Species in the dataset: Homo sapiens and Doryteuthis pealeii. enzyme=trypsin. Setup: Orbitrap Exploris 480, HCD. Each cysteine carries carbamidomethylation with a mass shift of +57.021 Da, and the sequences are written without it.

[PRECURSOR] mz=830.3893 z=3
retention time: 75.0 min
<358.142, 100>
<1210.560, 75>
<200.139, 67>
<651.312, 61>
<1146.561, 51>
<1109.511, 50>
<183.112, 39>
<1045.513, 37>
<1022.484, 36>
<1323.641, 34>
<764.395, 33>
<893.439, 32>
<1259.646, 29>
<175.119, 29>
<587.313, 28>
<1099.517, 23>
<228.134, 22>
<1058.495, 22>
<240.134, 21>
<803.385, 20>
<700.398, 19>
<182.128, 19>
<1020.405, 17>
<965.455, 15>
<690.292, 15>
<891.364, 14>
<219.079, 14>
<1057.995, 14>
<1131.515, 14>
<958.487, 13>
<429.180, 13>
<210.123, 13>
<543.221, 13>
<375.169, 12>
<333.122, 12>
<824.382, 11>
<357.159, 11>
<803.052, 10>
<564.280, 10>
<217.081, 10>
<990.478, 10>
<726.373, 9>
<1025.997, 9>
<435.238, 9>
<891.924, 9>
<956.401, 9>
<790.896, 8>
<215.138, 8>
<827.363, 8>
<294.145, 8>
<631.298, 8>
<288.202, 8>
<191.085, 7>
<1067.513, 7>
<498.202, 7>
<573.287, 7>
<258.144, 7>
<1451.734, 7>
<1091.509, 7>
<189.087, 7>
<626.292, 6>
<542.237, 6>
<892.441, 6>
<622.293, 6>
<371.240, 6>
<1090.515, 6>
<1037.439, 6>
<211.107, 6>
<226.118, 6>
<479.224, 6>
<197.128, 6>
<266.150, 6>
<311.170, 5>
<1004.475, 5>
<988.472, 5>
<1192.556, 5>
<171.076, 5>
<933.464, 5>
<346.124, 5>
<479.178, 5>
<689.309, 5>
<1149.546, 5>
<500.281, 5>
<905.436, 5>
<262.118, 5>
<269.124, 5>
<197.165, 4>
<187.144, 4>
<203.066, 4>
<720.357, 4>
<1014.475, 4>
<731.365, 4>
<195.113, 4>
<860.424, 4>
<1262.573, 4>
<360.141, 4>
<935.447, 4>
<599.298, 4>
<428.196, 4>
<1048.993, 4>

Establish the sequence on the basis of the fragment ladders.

At charge 3+, a precursor m/z of 830.3893 gives a neutral mass of 2488.146 Da.

y-ion series, C-terminus onward, starting at 19.018 (water plus a proton):
y1 175.119: +156.101 = R
y2 288.202: +113.083 = L/I
y3 435.238: +147.036 = M(+15.99)
y4 564.280: +129.042 = E
y5 651.312: +87.032 = S
y6 764.395: +113.083 = L/I
y7 893.439: +129.044 = E
y8 1022.484: +129.045 = E
y9 1109.511: +87.027 = S
y10 1210.560: +101.049 = T
y11 1323.641: +113.081 = L/I
y12 1451.734: +128.093 = K
From the final y ion to the whole peptide (MH+): 1037.42 = an unassigned stretch

b series, reading in from the N-terminus, initial value a proton (1.007):
b2 228.134: +227.127 = a gap that may be A + R, or L/I + N, or Q + V (this step gives no order)
b3 375.169: +147.035 = M(+15.99)

From b 375.169, y 1451.734 and the neutral mass: 663.26 = an unassigned stretch

Sequence with mass gaps: <227.127>M[Oxidation]<663.26>KLTSEELSEM[Oxidation]LR. Leu and Ile weigh the same, so both are written L.

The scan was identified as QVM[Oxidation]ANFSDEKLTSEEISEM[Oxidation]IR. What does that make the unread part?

Gap 227.127 -> QV (227.127)
Gap 663.26 -> ANFSDE (663.250)
Its calculated mass is 2488.146 Da, and the precursor gives 2488.146.

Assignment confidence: 0.99
Peaks accounted for: internal TS-18 = 171.08, y1 = 175.12, internal LT-28 = 187.14, internal TS = 189.09, internal M[Oxidation]A-28 = 191.09, internal LT-18 = 197.13, a2 = 200.14, internal SD = 203.07, b2-18 = 210.12, b2-17 = 211.11, internal LT = 215.14, internal SE = 217.08, internal M[Oxidation]A = 219.08, b2 = 228.13, internal EK-18 = 240.13, internal EK = 258.14, internal NF = 262.12, y2 = 288.20, b3-64 = 311.17, internal M[Oxidation]AN = 333.12, internal SEE = 346.12, b3-18 = 357.16, b3-17 = 358.14, y3-64 = 371.24, b3 = 375.17, b4-18 = 428.20, b4-17 = 429.18, y3 = 435.24, internal FSDE = 479.18, y4-64 = 500.28, b5-18 = 542.24, b5-17 = 543.22, y4 = 564.28, y5-64 = 587.31, b11-18(2+) = 631.30, y5 = 651.31, b6-18 = 689.31, b6-17 = 690.29, y6-64 = 700.40, y12(2+) = 726.37, y6 = 764.40, y13(2+) = 790.90, precursor-18(3+) = 824.38, b8-18 = 891.36, y15(2+) = 891.92, y7 = 893.44, y16-64(2+) = 933.46, y8-64 = 958.49, y16(2+) = 965.46, y8-18 = 1004.48, b9-18 = 1020.41, y8 = 1022.48, y18-64(2+) = 1026.00, y9-64 = 1045.51, y18-18(2+) = 1048.99, y18(2+) = 1058.00, y18(2+) iso1 = 1058.50, y9-18 = 1091.51, y19-64(2+) = 1099.52, y9 = 1109.51, y19(2+) = 1131.52, y10-64 = 1146.56, y10-18 = 1192.56, y10 = 1210.56, y11-64 = 1259.65, b11-17 = 1262.57, y11 = 1323.64, y12 = 1451.73